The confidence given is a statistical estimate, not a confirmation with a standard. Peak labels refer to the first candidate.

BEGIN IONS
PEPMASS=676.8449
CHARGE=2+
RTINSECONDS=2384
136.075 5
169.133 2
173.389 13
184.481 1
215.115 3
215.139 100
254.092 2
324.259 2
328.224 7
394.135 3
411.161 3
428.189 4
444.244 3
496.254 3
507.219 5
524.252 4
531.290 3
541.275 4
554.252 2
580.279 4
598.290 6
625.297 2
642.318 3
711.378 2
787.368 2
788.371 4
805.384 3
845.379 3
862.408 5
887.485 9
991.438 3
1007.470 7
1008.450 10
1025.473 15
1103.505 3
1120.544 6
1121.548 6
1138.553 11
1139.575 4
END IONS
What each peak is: 215.139 -> y2 +PV | 328.224 -> y3 +L | 711.378 -> y6 +YGY | 428.189 -> b5 | 541.275 -> b6 +I | 642.318 -> b7 +T | 805.384 -> b8 +Y | 862.408 -> b9 +G | 1025.473 -> b10 +Y | 1138.553 -> b11 +L | 411.161 -> b5-NH3 | 524.252 -> b6-NH3 | 625.297 -> b7-NH3 | 787.368 -> b8-H2O | 845.379 -> b9-NH3 | 1007.470 -> b10-H2O | 1008.450 -> b10-NH3 | 1120.544 -> b11-H2O | 215.115 -> a3 | 136.075 -> imm. Y | 1121.548 -> b11-H2O isotope
Candidates, best first:
* AGNNAITYGYLPV - confident
Monoisotopic mass: 1351.6772 Da | Share of listed intensity explained: 74% | Bonds covered: 7 of 12 | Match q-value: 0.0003 | Taxon: Ferrimicrobium acidiphilum | Neutral mass: 1351.675 Da | Peptide ends: one end was not made by the enzyme

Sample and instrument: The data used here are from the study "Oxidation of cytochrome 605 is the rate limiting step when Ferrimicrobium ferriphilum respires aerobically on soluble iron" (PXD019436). The biological material was derived from Ferrimicrobium acidiphilum DSM 19497. The sample: run type: fraction series; strain: DSM 19497; material: cells; fraction: basic reverse phase fraction 10. Proteolysis was carried out with trypsin. MS/MS on Orbitrap Fusion, fragmentation by HCD.